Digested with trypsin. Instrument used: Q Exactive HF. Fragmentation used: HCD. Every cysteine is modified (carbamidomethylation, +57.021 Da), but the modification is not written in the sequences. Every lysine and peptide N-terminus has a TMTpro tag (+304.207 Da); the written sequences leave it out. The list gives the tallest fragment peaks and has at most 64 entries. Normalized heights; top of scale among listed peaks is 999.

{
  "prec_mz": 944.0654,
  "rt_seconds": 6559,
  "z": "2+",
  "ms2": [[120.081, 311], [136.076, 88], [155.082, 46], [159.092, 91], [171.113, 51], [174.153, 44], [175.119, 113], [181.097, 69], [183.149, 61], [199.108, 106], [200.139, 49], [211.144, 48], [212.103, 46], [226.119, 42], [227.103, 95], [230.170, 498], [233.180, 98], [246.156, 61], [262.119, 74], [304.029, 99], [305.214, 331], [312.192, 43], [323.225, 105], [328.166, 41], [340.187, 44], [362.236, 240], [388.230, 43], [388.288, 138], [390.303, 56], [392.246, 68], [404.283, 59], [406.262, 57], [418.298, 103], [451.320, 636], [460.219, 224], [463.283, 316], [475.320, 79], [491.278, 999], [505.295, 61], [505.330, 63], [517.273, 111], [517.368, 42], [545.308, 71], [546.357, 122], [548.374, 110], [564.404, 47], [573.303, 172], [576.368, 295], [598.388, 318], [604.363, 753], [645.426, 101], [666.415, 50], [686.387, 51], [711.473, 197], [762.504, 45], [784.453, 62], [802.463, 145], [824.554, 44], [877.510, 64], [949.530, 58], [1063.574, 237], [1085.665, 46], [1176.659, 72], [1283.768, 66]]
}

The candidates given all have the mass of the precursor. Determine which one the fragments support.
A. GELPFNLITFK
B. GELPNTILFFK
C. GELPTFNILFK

Which one? C, GELPTFNILFK. For the b and y ions, the match counts are 6 for A, 6 for B and 13 for C.

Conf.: 99%
Matched peaks: 120.081 -> immonium F, 171.113 -> internal PT-CO, 181.097 -> internal PT-H2O, 183.149 -> internal LP-CO, 199.108 -> internal PT, 211.144 -> internal LP, 262.119 -> internal FN, 305.214 -> whole tag, 312.192 -> internal LPT, 340.187 -> internal ELP, 362.236 -> b1, 451.320 -> y1, 460.219 -> internal PTFN, 463.283 -> a2, 491.278 -> b2, 573.303 -> internal PTFNI, 576.368 -> a3, 598.388 -> y2, 604.363 -> b3, 686.387 -> internal PTFNIL, 711.473 -> y3, 784.453 -> b5-H2O, 802.463 -> b5, 824.554 -> y4, 949.530 -> b6, 1063.574 -> b7, 1085.665 -> y6, 1176.659 -> b8, 1283.768 -> y8